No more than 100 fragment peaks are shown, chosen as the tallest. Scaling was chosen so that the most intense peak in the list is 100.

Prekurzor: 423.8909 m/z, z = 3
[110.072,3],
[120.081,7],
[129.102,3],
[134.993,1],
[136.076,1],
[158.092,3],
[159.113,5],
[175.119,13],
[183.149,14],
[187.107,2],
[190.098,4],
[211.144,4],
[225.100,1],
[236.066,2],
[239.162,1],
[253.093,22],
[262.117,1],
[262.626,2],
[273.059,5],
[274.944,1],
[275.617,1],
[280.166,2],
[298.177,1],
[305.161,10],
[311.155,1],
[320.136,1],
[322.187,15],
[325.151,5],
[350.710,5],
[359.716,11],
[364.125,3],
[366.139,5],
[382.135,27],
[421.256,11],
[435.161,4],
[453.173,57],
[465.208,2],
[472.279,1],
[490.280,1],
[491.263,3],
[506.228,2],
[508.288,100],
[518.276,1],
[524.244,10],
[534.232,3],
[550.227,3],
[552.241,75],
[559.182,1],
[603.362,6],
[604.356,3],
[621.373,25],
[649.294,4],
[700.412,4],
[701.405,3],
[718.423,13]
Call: DHEAVPLSVFR (prob. 99%)
Mass error: -0.4 ppm; Explained intensity: 92%; Species: Homo sapiens; Observed mass: 1268.651 Da
Annotated peaks: 110.072 = imm H; 120.081 = imm F; 158.092 = y1-NH3; 159.113 = internal SV-CO; 175.119 = y1; 183.149 = internal PL-CO; 187.107 = internal SV; 211.144 = internal PL; 225.100 = a2; 253.093 = b2; 280.166 = internal PLS-H2O; 298.177 = internal PLS; 305.161 = y2-NH3; 322.187 = y2; 325.151 = b6^2; 350.710 = y6-H2O^2; 359.716 = y6^2; 364.125 = b3-H2O; 382.135 = b3; 421.256 = y3; 435.161 = b4-H2O; 453.173 = b4; 490.280 = y4-H2O; 491.263 = y4-NH3; 508.288 = y4; 524.244 = a5; 534.232 = b5-H2O; 552.241 = b5; 603.362 = y5-H2O; 621.373 = y5; 649.294 = b6; 700.412 = y6-H2O; 701.405 = y6-NH3; 718.423 = y6

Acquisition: The sample is from Homo sapiens. Digested with trypsin. Which fragmentation method? HCD.